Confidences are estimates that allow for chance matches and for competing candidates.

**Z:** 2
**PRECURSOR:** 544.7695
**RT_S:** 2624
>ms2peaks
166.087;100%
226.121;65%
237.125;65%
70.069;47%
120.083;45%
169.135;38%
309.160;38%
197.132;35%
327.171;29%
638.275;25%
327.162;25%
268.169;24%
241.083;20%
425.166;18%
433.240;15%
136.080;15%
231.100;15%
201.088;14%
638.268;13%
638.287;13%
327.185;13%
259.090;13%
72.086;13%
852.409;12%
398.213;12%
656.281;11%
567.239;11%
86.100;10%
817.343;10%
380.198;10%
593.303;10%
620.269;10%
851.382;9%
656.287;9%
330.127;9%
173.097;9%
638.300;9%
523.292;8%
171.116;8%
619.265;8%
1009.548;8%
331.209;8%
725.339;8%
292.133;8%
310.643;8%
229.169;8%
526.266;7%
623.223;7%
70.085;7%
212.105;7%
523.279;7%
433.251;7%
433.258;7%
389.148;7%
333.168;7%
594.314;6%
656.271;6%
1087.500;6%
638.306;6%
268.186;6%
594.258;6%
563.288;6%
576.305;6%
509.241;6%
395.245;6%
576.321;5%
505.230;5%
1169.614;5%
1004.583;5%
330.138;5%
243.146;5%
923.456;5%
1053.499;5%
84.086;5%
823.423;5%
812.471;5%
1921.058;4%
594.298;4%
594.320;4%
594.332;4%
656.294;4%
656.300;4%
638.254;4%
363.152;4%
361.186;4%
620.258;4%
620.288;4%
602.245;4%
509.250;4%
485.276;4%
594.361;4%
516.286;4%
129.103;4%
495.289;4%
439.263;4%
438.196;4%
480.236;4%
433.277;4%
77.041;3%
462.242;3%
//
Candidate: EEAPQTPVAF
Confidence: very strong, 99%
Mods: none
Calculated mass: 1087.5186 Da
Matched intensity: 29%
Backbone bonds with an ion: 5 of 9
Protein's organism: Homo sapiens
Observed mass: 1087.524 Da
Interpreted peaks:
| m/z | ion |
|---|---|
| 166.087 | y1 +F |
| 237.125 | y2 +A |
| 433.240 | y4 +PV |
| 259.090 | b2 +EE |
| 330.127 | b3 +A |
| 656.287 | b6 +PQT |
| 852.409 | b8 +PV |
| 923.456 | b9 +A |
| 516.286 | y5-H2O |
| 241.083 | b2-H2O |
| 638.275 | b6-H2O |
| 231.100 | a2 |
| 594.320 | PQTPVA internal |
| 120.083 | immonium F |

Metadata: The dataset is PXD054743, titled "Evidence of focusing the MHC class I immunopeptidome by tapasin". In terms of species, the sample is from Homo sapiens. The study asks whether the peptide-editing chaperone tapasin focuses the MHC class I peptide repertoire toward high-affinity ligands. MHC class I peptides were eluted from 721.220 cells engineered to express tapasin and one of three closely related allomorphs: HLA-B*44:02 (tapasin dependent), HLA-B*44:05 (tapasin independent) or HLA-B*44:05 W147A (tapasin dependent). The peptides of each line were fractionated into pools and analysed by mass spectrometry. Data were acquired on peptides that had not been treated with a protease. The measurements were made on TripleTOF 5600.